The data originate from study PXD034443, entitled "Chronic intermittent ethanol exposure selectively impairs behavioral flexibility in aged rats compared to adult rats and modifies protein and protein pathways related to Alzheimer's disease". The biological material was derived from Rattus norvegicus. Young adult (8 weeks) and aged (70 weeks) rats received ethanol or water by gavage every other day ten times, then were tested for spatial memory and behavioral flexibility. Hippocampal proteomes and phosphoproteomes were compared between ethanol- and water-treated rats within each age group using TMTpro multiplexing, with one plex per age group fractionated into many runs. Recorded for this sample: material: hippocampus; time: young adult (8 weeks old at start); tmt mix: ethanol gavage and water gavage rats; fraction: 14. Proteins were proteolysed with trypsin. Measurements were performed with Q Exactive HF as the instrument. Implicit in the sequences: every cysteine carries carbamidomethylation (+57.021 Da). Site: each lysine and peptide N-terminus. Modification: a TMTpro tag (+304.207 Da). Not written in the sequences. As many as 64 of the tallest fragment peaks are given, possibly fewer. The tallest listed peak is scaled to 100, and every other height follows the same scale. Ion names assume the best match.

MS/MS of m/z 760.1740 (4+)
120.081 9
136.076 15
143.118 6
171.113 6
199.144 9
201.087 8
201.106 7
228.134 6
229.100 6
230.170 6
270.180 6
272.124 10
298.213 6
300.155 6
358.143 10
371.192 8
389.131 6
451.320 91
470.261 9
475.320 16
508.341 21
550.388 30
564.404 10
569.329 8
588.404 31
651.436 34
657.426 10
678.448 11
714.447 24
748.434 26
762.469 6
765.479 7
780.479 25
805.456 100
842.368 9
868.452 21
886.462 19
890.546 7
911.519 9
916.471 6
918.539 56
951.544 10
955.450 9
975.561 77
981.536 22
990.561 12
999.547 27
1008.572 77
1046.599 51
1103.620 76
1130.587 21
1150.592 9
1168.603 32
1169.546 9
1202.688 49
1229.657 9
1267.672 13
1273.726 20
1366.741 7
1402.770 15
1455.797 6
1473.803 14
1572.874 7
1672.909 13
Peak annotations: 451.320 y1; 550.388 y2; 651.436 y3; 780.479 y4; 911.519 y5; 1008.572 y6; 1168.603 y7; 1267.672 y8; 1366.741 y9; 475.320 b2; 588.404 b3; 748.434 b4; 805.456 b5; 918.539 b6; 975.561 b7; 1046.599 b8; 1103.620 b9; 1202.688 b10; 1273.726 b11; 1402.770 b12; 1473.803 b13; 1572.874 b14; 762.469 y4-H2O; 990.561 y6-H2O; 1150.592 y7-H2O; 1455.797 b13-H2O; 890.546 a6; 143.118 int. GL-CO; 171.113 int. GL; 199.144 int. VV; 201.087 int. AE; 201.106 int. PM-CO; 228.134 int. GLG; 229.100 int. PM; 270.180 int. AVV; 272.124 int. AEA; 298.213 int. VVV; 300.155 int. VAE; 358.143 int. PME; 371.192 int. VAEA; 389.131 int. CPM
Ranking:
1. GLLCGLGAGVAEAVVVVCPMETVK (99%)
Modifications: only the fixed ones | Molecular formula: C121[13C]14H231N29[15N]4O38S3 | Calculated mass: 3036.6671 Da | Error: -0.1 ppm | Explained intensity: 77% | Backbone bonds with an ion: 22 of 23 | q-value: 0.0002 | Protein's organism: Rattus norvegicus | Residues the ladder does not order: G1-L2